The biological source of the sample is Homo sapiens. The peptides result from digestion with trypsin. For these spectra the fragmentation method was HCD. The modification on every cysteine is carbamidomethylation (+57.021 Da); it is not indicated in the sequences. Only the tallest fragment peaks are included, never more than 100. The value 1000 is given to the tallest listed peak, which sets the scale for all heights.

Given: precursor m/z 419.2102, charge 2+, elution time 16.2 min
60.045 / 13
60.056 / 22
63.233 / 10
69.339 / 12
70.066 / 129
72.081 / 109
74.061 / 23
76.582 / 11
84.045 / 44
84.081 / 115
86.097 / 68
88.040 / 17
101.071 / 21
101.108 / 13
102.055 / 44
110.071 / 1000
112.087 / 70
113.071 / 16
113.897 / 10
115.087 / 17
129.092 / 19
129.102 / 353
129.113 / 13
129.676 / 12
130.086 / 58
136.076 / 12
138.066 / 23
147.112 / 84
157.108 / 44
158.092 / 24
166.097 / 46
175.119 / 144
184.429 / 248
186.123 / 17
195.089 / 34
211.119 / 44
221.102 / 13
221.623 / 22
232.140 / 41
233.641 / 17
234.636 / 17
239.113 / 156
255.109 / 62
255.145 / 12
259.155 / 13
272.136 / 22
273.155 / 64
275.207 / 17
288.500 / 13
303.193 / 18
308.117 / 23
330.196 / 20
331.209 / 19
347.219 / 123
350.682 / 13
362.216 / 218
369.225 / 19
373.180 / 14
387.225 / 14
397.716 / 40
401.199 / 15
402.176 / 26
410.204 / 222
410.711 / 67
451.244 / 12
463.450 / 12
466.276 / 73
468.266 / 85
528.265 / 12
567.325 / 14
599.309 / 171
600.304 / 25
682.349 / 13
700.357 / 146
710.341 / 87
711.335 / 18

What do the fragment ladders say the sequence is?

The precursor m/z of 419.2102 at charge 2+ translates to a neutral mass of 836.406 Da.

Start at 19.018 (water plus a proton) and follow the y series from the C-terminus:
y1 175.119: +156.101 = R
y2 232.140: +57.021 = G
y3 331.209: +99.069 = V
y4 468.266: +137.057 = H
y5 599.309: +131.043 = M
y6 700.357: +101.048 = T
Difference between MH+ and the last y ion: 137.06 = H

The spectrum matches HTMHVGR, whose calculated mass is 836.408 Da.

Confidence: 99%
Ions assigned: V immonium = 72.081; T immonium = 74.061; H immonium = 110.071; R-NH3 immonium = 112.087; R immonium = 129.113; y1-H2O = 157.108; y1-NH3 = 158.092; y1 = 175.119; a2 = 211.119; b2-H2O = 221.102; y2 = 232.140; y4++ = 234.636; b2 = 239.113; y3 = 331.209; y6++ = 350.682; precursor-H2O++ = 410.204; y4-NH3 = 451.244; y4 = 468.266; y5 = 599.309; y6-H2O = 682.349; y6 = 700.357